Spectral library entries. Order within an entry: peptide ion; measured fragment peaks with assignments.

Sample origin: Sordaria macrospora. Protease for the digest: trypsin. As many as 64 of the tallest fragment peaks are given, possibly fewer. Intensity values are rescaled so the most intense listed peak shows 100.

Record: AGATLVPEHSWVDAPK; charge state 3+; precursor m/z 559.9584
129.0657	18	b2
129.1022	7	y1-H2O
136.0754	3	?
145.0975	3	internal AT-CO
147.1130	4	y1
155.0815	13	internal AT-H2O
169.1341	2	internal VP-CO
173.0918	5	internal AT
173.1281	6	?
175.1191	2	?
183.1116	2	?
185.1644	7	internal LV-CO
187.1435	16	internal TL-CO
197.1285	5	internal VP
199.1077	4	internal PE-CO
201.1229	7	?
212.1025	6	internal GAT-H2O
213.1601	3	internal LV
215.1387	17	internal TL
216.0968	6	?
226.1558	5	y2-H2O
227.1025	4	internal PE
230.1134	5	internal GAT
244.1649	21	y2
267.1096	2	internal EH
268.1646	9	?
283.1393	8	b4-H2O
288.2023	16	?
297.1910	7	y3-H2O
301.1517	6	b4
315.2012	17	y3
325.1856	8	?
343.1968	4	internal GATL
364.1611	5	internal PEH
368.2304	3	?
396.2229	4	b5-H2O
399.1976	11	?
424.2538	3	?
430.2303	3	y4
451.1901	2	internal PEHS
490.2626	7	?
495.2916	2	b6-H2O
529.2949	4	y5
539.7480	2	?
574.2795	3	y10-H2O++
603.3443	14	?
625.2729	3	?
702.4115	5	?
703.4172	12	?
715.3766	7	y6
736.3362	3	internal PEHSWV
802.4100	19	y7
831.4785	3	?
851.3712	13	?
904.4048	2	?
917.4935	2	?
918.5034	14	?
922.3988	12	?
939.4697	30	y8
950.4319	4	?
1005.5397	9	?
1068.5020	8	y9
1165.5623	100	y10
1264.6353	14	y11
Confidence: confident, 98%

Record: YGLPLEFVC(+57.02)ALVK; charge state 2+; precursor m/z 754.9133
120.0803	4	immonium F
129.1021	6	y1-H2O
130.0862	6	y1-NH3
136.0758	15	immonium Y
147.1128	13	y1
183.1491	61	internal LP-CO
193.0976	5	a2
197.8826	2	?
211.1437	42	internal LP
215.1396	2	internal LE-CO
221.0919	41	b2
227.1033	2	?
228.1695	2	y2-H2O
243.1342	4	internal LE
246.1811	8	y2
289.1541	5	?
318.1452	2	?
331.1451	2	internal VC(+57.02)A
334.1767	7	b3
340.1868	28	internal PLE
345.1595	7	internal C(+57.02)AL
359.2657	3	y3
427.2014	2	?
430.3015	9	y4
431.2283	3	b4
444.2291	5	internal VC(+57.02)AL
459.2593	2	?
478.2100	3	internal FVC(+57.02)A
487.2544	16	internal PLEF
516.7626	3	?
558.3287	2	?
563.3010	2	?
579.3220	3	y10-H2O++
586.3220	8	internal PLEFV
588.3281	32	y10++
589.2393	2	?
590.3345	25	y5
591.2955	6	?
607.2521	3	?
611.6974	2	?
645.3523	3	?
689.4026	25	y6
708.3649	2	?
720.3353	10	?
746.3546	5	internal PLEFVC(+57.02)
789.3916	2	?
817.3925	14	?
819.3970	3	?
836.4697	59	y7
837.4460	2	?
902.4802	3	?
930.4768	19	?
934.4732	3	?
935.4570	3	?
947.5065	4	y8-H2O
954.1523	2	?
965.5127	100	y8
1029.5325	10	?
1031.5170	4	?
1032.5095	13	?
1078.5977	51	y9
1175.6493	96	y10
1176.6345	9	?
1345.7393	3	?
Confidence: confident, 99%

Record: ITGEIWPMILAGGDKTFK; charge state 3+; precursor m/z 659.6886
136.0737	4	?
142.1227	15	?
152.1067	4	?
159.0769	6	internal TG
159.0914	28	immonium W
175.1190	5	?
187.0716	7	internal GE
187.1441	33	a2
191.1180	5	?
197.1287	6	b2-H2O
201.1049	2	internal PM-CO
203.1210	10	?
215.1384	20	b2
219.1127	5	?
229.1010	11	internal PM
231.1149	4	?
243.1328	4	internal EI
254.1500	6	b3-H2O
272.1721	2	?
288.1189	17	internal TGE
294.1793	3	y2
300.1540	16	internal GEI
317.1921	7	?
342.1841	11	internal PMI
371.1919	3	?
373.2067	5	a4
395.2287	3	y3
401.2023	19	b4
446.2337	9	?
455.2688	3	internal PMIL
486.2307	7	internal GEIW
523.3218	7	y4
542.2783	3	?
559.3180	9	?
561.2330	4	?
587.2828	8	?
620.2772	6	?
630.3542	19	?
639.8528	10	?
695.3677	4	y6
724.3738	4	?
732.3865	7	y13++
732.8927	18	?
752.3967	35	y7
755.3677	2	?
759.3896	9	?
806.3611	14	?
823.4302	32	y8
846.4273	11	?
882.4622	5	?
928.4443	6	b8
929.4590	2	?
931.4047	4	?
932.9874	4	?
933.4677	26	?
936.5170	31	y9
953.4206	9	?
1046.5338	3	?
1049.5955	12	y10
1132.5734	3	?
1180.6284	8	y11
1260.6622	3	y12-NH3
1277.6901	100	y12
1464.7417	10	?
Confidence: confident, 99%